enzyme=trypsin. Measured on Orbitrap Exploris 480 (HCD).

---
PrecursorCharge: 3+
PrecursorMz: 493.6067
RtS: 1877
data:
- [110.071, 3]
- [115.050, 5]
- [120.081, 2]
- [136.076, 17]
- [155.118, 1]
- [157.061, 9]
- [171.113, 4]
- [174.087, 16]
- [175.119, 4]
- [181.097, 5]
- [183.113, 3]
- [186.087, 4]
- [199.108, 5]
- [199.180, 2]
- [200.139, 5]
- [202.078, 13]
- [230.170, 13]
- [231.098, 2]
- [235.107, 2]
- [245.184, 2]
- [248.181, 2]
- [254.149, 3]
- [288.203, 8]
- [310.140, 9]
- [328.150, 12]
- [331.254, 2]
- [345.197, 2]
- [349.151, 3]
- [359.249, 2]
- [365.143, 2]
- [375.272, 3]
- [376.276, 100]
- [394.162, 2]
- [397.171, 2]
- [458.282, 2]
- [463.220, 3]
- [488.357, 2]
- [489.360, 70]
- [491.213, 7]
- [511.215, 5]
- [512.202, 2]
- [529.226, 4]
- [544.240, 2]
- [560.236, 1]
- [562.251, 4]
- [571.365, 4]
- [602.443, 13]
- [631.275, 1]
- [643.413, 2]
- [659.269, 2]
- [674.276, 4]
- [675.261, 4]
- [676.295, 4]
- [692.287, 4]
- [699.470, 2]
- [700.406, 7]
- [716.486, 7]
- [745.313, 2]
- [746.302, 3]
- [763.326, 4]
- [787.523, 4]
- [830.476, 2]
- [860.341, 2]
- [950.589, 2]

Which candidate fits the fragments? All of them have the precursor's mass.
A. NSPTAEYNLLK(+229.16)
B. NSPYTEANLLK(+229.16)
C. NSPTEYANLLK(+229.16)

C fits best. Matched b and y ions stand at 6 for A, 8 for B and 10 for C.

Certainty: confident, 99%
What each peak is: 376.276 y1; 489.360 y2; 136.076 immonium Y; 174.087 a2; 602.443 y3; 230.170 whole tag; 328.150 PTE internal; 310.140 PTE-H2O internal; 716.486 y4; 491.213 PTEY internal; 199.108 PT internal; 181.097 PT-H2O internal; 511.215 b5-H2O; 674.276 b6-H2O; 676.295 PTEYAN internal; 186.087 AN internal; 171.113 PT-CO internal; 675.261 b6-NH3; 692.287 b6; 529.226 b5; 787.523 y5; 562.251 PTEYA internal; 763.326 b7; 746.302 b7-NH3; 349.151 YAN internal; 745.313 b7-H2O; 860.341 b8-NH3; 359.249 y1-NH3; 231.098 TE internal; 512.202 b5-NH3; 235.107 YA internal; 245.184 y2^2+; 950.589 y6; 394.162 TEY internal